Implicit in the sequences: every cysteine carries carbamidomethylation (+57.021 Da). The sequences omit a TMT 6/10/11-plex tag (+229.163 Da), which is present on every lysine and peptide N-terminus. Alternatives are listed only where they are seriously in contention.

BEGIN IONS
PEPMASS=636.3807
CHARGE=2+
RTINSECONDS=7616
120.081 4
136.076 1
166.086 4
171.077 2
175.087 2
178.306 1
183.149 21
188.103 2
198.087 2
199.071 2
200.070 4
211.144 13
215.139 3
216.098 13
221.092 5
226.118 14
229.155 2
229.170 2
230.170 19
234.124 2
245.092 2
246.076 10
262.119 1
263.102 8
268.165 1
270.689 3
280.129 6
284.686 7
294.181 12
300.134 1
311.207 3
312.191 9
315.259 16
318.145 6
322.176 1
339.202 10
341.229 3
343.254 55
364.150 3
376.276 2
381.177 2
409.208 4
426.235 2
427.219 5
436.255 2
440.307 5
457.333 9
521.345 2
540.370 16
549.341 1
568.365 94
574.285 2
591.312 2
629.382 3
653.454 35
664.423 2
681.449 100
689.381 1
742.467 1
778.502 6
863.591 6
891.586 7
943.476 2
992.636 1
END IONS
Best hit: LPQLPITNF
Assignment confidence: firm
Modifications: only the fixed ones | Elemental formula: C58[13C]4H99N12[15N]O15 | Bond coverage: 8 of 8 | From protein: Filamin-A (Flna, Q8BTM8) | Protein positions: 180-188 | Termini: one end was not made by the enzyme | Residues whose order the peaks leave open: none
Labelled peaks:
120.081 → immonium F
166.086 → y_1
183.149 → LP-CO internal
188.103 → TN-CO internal
198.087 → TN-H2O internal
211.144 → LP internal
215.139 → IT internal
216.098 → TN internal
226.118 → PQ internal
230.170 → cleaved tag
262.119 → y_2-H2O
263.102 → y_2-NH3
280.129 → y_2
294.181 → PIT-H2O internal
312.191 → PIT internal
315.259 → a_1
339.202 → PQL internal
343.254 → b_1
364.150 → y_3-NH3
381.177 → y_3
426.235 → PITN internal
436.255 → PQLP internal
440.307 → b_2
540.370 → a_3
549.341 → PQLPI internal
568.365 → b_3
574.285 → y_5-NH3
591.312 → y_5
653.454 → a_4
664.423 → b_4-NH3
681.449 → b_4
778.502 → b_5
863.591 → a_6
891.586 → b_6
992.636 → b_7

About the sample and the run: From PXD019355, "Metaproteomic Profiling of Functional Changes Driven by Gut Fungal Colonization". Source organism: Mus musculus. Gnotobiotic mice were colonized with a bacterial consortium, a fungal consortium, both, or kept germ-free to study how gut fungi change the host proteome. Jejunal tissue was analysed with TMT 6-plex labelling, with several samples mixed in each run. Sample conditions: material: jejunal tissue. The digest was prepared with trypsin. Acquisition: HCD on Orbitrap Fusion Lumos.